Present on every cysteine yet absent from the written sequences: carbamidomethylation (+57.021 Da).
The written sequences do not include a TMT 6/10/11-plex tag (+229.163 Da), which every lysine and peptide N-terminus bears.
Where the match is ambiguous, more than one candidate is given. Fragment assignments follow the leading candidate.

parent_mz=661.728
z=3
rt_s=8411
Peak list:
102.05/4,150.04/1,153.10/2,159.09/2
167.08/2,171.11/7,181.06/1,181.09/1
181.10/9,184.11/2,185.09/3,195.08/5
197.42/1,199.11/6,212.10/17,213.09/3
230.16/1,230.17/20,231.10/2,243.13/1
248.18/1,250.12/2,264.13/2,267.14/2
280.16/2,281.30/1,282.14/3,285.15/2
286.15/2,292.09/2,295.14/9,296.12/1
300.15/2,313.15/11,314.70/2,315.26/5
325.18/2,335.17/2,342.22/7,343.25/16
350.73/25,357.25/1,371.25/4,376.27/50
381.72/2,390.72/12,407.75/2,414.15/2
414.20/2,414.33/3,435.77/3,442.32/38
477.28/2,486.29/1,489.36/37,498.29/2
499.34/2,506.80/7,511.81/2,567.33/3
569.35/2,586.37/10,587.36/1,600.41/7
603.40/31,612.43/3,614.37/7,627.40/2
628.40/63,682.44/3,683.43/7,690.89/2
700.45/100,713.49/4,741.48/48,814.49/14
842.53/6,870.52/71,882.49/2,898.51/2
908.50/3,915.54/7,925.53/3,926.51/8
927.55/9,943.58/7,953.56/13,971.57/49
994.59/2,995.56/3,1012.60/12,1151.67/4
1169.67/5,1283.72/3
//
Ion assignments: y4 = 700.45 | b5 = 870.52 | b3 = 628.40 | y1 = 376.27 | b6 = 971.57 | b4 = 741.48 | b2 = 442.32 | y2 = 489.36 | y3 = 603.40 | y4^2 = 350.73 | intact tag = 230.17 | internal-NP = 212.10 | b1 = 343.25 | y5 = 814.49 | b6-H2O = 953.56 | y7 = 1012.60 | internal-PTN = 313.15 | y3-NH3 = 586.37 | internal-PTN-H2O = 295.14 | internal-TP-H2O = 181.10 | y4-NH3^2 = 342.22 | a3 = 600.41 | a6 = 943.58 | y4-NH3 = 683.43 | internal-TP-CO = 171.11 | y6 = 915.54 | y7^2 = 506.80 | a5 = 842.53 | internal-TP = 199.11 | b8 = 1169.67 | a1 = 315.26 | b8-H2O = 1151.67 | a4 = 713.49 | immonium E = 102.05 | b9 = 1283.72 | a2 = 414.33 | internal-ET-H2O = 213.09 | y7-NH3 = 995.56 | internal-TPT-H2O = 282.14 | y4-H2O = 682.44 | internal-NP-CO = 184.11 | immonium W = 159.09 | y5^2 = 407.75 | y7-NH3^2 = 498.29 | internal-TPTN = 414.20 | internal-PNL = 325.18 | y6-NH3 = 898.51 | internal-VW = 286.15 | internal-ET = 231.10 | internal-TPT = 300.15 | y7-H2O = 994.59 | internal-IE = 243.13
Possible identities:
* LVWIETPTNPNLK - high, 99%
Mods: only the fixed ones; Molecular formula: C87[13C]8H153N19[15N]2O24; Monoisotopic mass: 1982.1606 Da; Intensity explained: 87%; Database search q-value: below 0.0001; From protein: Cystathionine gamma-lyase (CTH, A0ABI7Y2U1); Residues: 153-165; Residues whose order the peaks leave open: none

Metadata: The sample originates from Felis catus. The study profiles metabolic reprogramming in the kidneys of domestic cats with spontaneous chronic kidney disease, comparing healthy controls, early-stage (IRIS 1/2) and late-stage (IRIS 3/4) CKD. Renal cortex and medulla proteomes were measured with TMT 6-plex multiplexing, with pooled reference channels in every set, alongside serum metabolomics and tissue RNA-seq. Conditions of this sample: material: kidney cortex. Digest: trypsin. Tandem mass spectra were obtained on Orbitrap Fusion Lumos.